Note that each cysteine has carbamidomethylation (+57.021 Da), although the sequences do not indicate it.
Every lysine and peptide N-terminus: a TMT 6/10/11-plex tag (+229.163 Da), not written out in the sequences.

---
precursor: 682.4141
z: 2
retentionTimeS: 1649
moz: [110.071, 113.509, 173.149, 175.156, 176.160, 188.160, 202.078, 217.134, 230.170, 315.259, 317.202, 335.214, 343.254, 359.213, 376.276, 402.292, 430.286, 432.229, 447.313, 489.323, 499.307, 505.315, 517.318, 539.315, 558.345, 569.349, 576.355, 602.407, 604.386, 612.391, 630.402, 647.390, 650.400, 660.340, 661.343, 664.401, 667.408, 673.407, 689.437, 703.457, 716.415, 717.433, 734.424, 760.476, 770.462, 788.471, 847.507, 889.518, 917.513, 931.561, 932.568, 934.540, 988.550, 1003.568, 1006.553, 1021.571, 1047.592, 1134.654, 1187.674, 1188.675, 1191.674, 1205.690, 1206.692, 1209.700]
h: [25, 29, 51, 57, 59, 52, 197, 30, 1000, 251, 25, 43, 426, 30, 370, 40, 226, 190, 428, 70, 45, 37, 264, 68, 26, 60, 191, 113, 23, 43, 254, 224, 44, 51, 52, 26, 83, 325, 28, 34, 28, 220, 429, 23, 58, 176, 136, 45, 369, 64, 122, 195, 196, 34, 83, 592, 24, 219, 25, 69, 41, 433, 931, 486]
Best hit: LSSLSAEAK (0.50); or ISSLSAEAK (0.50)
Leucine and isoleucine cannot be told apart here.
Interpreted peaks, taking the likeliest candidate: y(1)+ at 376.276 | y(2)+ at 447.313 | y(3)+ at 576.355 | y(4)+ at 647.390 | y(5)+ at 734.424 | y(6)+ at 847.507 | y(7)+ at 934.540 | y(8)+ at 1021.571 | b(1)+ at 343.254 | b(2)+ at 430.286 | b(3)+ at 517.318 | b(4)+ at 630.402 | b(5)+ at 717.433 | b(6)+ at 788.471 | b(7)+ at 917.513 | b(8)+ at 988.550 | y(3)-H2O+ at 558.345 | y(5)-H2O+ at 716.415 | y(8)-H2O+ at 1003.568 | b(3)-H2O+ at 499.307 | b(4)-H2O+ at 612.391 | b(6)-H2O+ at 770.462 | a(1)+ at 315.259 | a(2)+ at 402.292 | a(3)+ at 489.323 | a(4)+ at 602.407 | a(5)+ at 689.437 | a(6)+ at 760.476 | a(7)+ at 889.518 | p-H2O++ at 673.407 | intact tag at 230.170

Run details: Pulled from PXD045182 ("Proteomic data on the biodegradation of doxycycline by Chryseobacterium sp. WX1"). The sample material stems from Chryseobacterium sp. P567. Sample conditions: strain: WX1; material: cells; time: 24 h; medium: doxycycline degradation medium. Digest: trypsin. Mass spectrometer: Orbitrap Exploris 480. Fragmentation method: HCD.